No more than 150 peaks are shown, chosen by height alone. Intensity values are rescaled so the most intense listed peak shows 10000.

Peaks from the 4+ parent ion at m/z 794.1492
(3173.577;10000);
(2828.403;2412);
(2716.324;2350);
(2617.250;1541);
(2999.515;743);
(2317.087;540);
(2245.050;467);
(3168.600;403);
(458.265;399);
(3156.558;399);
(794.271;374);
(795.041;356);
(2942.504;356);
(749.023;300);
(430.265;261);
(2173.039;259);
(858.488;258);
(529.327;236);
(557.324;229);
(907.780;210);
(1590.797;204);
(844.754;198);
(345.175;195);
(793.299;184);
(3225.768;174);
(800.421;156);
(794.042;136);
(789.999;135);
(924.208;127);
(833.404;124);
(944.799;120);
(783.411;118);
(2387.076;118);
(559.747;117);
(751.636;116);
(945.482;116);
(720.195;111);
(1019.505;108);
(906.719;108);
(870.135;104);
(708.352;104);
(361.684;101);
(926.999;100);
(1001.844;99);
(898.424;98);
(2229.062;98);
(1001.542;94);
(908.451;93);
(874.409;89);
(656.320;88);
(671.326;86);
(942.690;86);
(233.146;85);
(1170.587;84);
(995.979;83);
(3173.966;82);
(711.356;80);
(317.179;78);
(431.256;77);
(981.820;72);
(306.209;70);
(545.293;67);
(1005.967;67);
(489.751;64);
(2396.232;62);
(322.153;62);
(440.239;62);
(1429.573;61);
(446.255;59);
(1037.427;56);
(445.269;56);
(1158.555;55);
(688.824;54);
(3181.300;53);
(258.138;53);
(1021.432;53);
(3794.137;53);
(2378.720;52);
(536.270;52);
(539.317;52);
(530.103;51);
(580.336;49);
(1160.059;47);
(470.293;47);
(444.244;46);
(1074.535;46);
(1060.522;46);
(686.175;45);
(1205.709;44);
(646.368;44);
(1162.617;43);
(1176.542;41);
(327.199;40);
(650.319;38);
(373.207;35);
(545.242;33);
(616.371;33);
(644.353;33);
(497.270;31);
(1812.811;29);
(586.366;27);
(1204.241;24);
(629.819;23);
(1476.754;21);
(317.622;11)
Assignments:
m/z 3173.577: parent
m/z 2716.324: y23
m/z 2617.250: y22
m/z 2999.515: b27
m/z 2245.050: y19
m/z 458.265: b5
m/z 2942.504: y25
m/z 749.023: y19+++
m/z 430.265: a5
m/z 858.488: b8
m/z 557.324: b6
m/z 345.175: b4
m/z 559.747: y10++
m/z 317.179: a4
m/z 1005.967: y17++
m/z 322.153: int. PHS
m/z 1158.555: y20++
m/z 1021.432: y9
m/z 536.270: y4
m/z 539.317: b6-H2O
m/z 373.207: int. SK(hib)A
m/z 644.353: b7
Candidate: SSGLIVSK(hib)APHDFQFVQKPDESGPHSHR
ID confidence: tentative
Measured neutral mass: 3172.568 Da

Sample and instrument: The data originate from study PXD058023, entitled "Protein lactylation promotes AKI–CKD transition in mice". Material from Mus musculus was analysed. Conditions of this sample: material: kidney. Proteins were subjected to digestion with trypsin. For these measurements the instrument was timsTOF Pro. Processing: isotope clusters collapsed and converted to charge 1; other peaks left as measured.